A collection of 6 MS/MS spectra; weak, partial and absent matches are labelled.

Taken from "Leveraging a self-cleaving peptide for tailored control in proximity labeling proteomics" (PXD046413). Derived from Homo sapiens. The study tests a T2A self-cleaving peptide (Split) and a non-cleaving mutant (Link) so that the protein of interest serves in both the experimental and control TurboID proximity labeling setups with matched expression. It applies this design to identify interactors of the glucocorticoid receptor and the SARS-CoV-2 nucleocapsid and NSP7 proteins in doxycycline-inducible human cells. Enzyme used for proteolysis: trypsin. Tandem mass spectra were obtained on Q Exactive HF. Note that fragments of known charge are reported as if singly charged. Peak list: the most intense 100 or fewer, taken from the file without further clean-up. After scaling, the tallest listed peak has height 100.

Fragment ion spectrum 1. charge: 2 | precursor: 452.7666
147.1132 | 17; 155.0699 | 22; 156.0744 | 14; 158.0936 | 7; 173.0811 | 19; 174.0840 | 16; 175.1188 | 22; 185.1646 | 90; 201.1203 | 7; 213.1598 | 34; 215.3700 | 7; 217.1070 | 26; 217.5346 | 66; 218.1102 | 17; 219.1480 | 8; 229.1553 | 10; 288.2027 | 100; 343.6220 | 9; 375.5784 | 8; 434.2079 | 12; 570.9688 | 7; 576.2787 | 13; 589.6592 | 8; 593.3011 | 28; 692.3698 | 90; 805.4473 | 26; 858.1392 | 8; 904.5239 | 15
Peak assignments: 158.0936 is y1-NH3, 175.1188 is y1, 185.1646 is a2, 213.1598 is b2, 288.2027 is y2, 576.2787 is y4-NH3, 593.3011 is y4, 692.3698 is y5, 805.4473 is y6, 904.5239 is prec
Candidate peptides:
#1 VLVW[Trp->Kynurenin]DLR (confidence 0.90)
Elemental formula: C42H69N11O11
Source protein: Mitotic checkpoint protein BUB3 (BUB3, O43684)
Taxon: Homo sapiens

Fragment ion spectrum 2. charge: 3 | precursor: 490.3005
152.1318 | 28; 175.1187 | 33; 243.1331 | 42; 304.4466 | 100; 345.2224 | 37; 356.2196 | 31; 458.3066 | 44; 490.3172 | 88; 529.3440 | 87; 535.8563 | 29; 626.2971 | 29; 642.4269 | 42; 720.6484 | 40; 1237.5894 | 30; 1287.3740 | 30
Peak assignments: 175.1187 is y1, 243.1331 is b2, 345.2224 is y3, 356.2196 is b3, 458.3066 is y4, 529.3440 is y5, 642.4269 is y6
Candidate peptides:
#1 LELLEEVLALGLR picked at isotope +1 (confidence 0.99)
Elemental formula: C67H118N16O20
Source protein: Radical S-adenosyl methionine domain-containing protein 1, mitochondrial (RSAD1, Q9HA92)
Taxon: Homo sapiens

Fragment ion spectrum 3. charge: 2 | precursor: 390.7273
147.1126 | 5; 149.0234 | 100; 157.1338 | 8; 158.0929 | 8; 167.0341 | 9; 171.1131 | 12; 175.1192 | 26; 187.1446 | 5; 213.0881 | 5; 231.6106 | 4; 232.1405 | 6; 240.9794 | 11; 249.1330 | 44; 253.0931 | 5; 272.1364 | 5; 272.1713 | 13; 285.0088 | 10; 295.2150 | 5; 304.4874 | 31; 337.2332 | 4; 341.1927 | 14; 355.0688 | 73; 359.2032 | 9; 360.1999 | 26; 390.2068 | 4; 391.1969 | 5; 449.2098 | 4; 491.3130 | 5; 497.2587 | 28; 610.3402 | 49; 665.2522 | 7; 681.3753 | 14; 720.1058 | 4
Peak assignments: 158.0929 is y1-NH3, 171.1131 is b2, 175.1192 is y1, 232.1405 is y2, 249.1330 is y4^2, 341.1927 is y6^2, 360.1999 is y3, 497.2587 is y4, 610.3402 is y5, 681.3753 is y6
Candidate peptides:
#1 VALHQGR (confidence 0.99)
Elemental formula: C33H57N13O9
Source protein: Pre-mRNA-splicing factor SYF1 (XAB2, Q9HCS7)
Taxon: Homo sapiens

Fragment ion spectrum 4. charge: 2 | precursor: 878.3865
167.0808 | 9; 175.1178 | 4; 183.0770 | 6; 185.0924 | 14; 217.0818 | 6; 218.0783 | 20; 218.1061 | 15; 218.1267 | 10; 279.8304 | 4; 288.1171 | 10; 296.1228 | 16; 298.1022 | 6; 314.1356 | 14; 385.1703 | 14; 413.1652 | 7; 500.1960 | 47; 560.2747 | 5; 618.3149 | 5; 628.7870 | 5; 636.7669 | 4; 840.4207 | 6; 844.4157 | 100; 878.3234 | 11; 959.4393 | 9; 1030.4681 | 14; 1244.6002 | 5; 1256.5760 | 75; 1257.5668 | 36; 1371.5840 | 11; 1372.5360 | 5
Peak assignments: 167.0808 is b2-H2O, 175.1178 is y1, 185.0924 is b2, 217.0818 is int SE, 288.1171 is int SEA, 296.1228 is b3-H2O, 314.1356 is b3, 385.1703 is b4, 413.1652 is int EADP, 500.1960 is b5, 618.3149 is y6, 628.7870 is y12^2, 844.4157 is y8, 959.4393 is y9, 1030.4681 is y10, 1256.5760 is y12, 1371.5840 is y13
Candidate peptides:
#1 PSEADPEADPEEATAAR (confidence 0.99)
Elemental formula: C71H110N20O32
Source protein: Protein AATF (AATF, Q9NY61)
Taxon: Homo sapiens

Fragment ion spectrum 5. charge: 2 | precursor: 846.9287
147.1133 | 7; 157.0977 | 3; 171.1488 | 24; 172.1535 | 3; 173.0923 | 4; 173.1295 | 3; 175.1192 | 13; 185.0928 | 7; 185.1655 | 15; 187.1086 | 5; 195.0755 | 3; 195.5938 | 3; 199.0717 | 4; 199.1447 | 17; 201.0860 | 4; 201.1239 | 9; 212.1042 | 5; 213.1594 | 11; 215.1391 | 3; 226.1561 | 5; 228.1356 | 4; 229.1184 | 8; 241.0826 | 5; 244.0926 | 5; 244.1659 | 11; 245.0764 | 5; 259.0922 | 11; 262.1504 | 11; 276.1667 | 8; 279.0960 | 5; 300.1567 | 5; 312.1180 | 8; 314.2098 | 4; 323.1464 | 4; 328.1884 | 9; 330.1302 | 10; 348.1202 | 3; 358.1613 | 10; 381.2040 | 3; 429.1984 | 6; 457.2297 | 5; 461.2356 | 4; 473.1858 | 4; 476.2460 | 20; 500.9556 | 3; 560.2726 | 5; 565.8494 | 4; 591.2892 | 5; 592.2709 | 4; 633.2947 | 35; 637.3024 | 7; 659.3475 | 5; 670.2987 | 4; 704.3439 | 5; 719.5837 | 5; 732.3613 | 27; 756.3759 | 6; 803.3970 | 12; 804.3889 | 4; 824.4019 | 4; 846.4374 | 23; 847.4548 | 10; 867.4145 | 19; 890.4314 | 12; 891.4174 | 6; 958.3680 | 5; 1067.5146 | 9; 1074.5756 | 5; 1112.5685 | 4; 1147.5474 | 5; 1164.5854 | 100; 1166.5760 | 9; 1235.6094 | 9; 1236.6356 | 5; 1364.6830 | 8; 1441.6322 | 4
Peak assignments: 173.0923 is a2, 175.1192 is y1, 201.0860 is b2, 276.1667 is y2, 348.1202 is b3, 560.2726 is b5, 803.3970 is b7, 890.4314 is b8, 1147.5474 is b10
Candidate peptides:
#1 AQ[Deamidated]M[Oxidation]VLSRSQEGRGTR (confidence 0.60)

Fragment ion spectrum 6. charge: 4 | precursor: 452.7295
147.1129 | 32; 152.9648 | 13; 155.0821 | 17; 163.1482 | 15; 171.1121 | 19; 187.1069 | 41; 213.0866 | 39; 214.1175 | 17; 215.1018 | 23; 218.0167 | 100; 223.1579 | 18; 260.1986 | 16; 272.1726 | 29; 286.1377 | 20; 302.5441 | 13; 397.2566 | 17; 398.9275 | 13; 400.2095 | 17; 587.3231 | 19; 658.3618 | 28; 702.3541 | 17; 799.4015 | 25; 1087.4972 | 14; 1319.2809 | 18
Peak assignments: 147.1129 is y1, 187.1069 is a2, 215.1018 is b2, 260.1986 is y2, 397.2566 is y3, 400.2095 is y6^2, 587.3231 is y4, 702.3541 is y5, 799.4015 is y6
Candidate peptides:
#1 VDVNAPDVQAPDW[Trp->Kynurenin]HLK (confidence 0.40)